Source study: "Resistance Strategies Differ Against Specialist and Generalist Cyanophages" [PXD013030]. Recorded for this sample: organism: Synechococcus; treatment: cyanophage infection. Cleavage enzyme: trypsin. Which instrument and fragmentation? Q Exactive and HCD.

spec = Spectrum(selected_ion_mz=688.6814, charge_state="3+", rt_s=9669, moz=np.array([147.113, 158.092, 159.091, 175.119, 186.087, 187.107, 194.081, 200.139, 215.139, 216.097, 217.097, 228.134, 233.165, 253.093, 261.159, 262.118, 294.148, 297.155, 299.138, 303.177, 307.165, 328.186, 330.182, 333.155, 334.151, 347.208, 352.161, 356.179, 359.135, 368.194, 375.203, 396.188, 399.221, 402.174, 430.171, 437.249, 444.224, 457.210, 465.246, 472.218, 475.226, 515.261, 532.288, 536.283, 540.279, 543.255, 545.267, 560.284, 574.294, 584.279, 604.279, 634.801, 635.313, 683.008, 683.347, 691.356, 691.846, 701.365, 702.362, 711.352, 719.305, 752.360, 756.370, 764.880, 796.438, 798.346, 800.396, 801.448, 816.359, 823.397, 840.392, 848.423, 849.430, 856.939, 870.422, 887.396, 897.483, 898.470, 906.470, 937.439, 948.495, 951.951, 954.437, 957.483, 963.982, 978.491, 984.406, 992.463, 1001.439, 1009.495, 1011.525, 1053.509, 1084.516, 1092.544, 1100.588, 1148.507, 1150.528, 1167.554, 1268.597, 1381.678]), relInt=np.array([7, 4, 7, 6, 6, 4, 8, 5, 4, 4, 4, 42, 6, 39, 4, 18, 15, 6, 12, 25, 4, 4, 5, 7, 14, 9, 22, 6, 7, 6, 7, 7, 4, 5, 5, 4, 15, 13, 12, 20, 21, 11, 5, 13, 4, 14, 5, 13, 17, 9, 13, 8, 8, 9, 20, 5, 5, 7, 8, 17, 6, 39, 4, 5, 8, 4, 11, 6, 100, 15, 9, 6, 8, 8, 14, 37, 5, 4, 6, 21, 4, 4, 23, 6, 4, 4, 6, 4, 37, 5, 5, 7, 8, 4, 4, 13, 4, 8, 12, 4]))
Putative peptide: HDVIAFLTNVNEHVGDAGR
Confidence: 0.99
Not ruled out: none
PTMs: none; Monoisotopic mass: 2063.0185 Da; Cleavages seen: 16 of 18
Marked peaks:
| m/z | ion |
|---|---|
| 158.092 | y1-NH3 |
| 175.119 | y1 |
| 253.093 | b2 |
| 303.177 | y3 |
| 328.186 | int DVI |
| 334.151 | b3-H2O |
| 352.161 | b3 |
| 356.179 | y7++ |
| 399.221 | int DVIA |
| 437.249 | a4 |
| 457.210 | y5-H2O |
| 465.246 | b4 |
| 475.226 | y5 |
| 536.283 | b5 |
| 574.294 | y6 |
| 584.279 | y11++ |
| 634.801 | y12++ |
| 683.008 | p-NH3+++ |
| 683.347 | b6 |
| 711.352 | y7 |
| 756.370 | y14-NH3++ |
| 764.880 | y14++ |
| 796.438 | b7 |
| 800.396 | y15++ |
| 840.392 | y8 |
| 848.423 | y16-NH3++ |
| 856.939 | y16++ |
| 897.483 | b8 |
| 906.470 | y17++ |
| 954.437 | y9 |
| 963.982 | y18++ |
| 1011.525 | b9 |
| 1053.509 | y10 |
| 1150.528 | y11-NH3 |
| 1167.554 | y11 |
| 1268.597 | y12 |
| 1381.678 | y13 |
Likely interfering peptide: GGLFNAPDFYM[Oxidation]K/2 at m/z 688.32, with y1 147.113, b3 228.134, y2 294.148, b4 375.203, b6 560.284, y4 604.279, y5 719.305, y6 816.359, y7 887.396, y8 1001.439, y9 1148.507